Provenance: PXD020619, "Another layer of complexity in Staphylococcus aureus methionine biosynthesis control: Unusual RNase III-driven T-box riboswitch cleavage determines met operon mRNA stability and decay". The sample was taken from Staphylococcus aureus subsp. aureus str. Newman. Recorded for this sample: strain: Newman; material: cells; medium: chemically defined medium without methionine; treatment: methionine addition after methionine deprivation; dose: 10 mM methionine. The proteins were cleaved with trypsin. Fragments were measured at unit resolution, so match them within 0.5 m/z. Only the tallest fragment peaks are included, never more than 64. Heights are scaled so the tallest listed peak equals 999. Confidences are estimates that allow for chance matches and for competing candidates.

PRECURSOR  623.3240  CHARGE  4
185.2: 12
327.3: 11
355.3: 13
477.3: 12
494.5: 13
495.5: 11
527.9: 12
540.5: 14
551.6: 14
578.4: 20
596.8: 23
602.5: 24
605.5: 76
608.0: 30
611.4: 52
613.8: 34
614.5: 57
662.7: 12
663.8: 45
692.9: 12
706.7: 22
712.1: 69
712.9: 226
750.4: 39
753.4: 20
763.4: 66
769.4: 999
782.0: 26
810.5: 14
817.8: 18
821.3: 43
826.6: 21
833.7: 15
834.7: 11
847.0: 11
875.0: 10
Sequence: ALGIFTVSDHILR[Label:13C(6)15N(4)]DEATTPEER[Label:13C(6)15N(4)]
Match confidence: 70%
Observed mass: 2489.267 Da
Assignments: y17+++ = 663.8, y18+++ = 712.9, y19+++ = 750.4, y20+++ or b21+++ = 769.4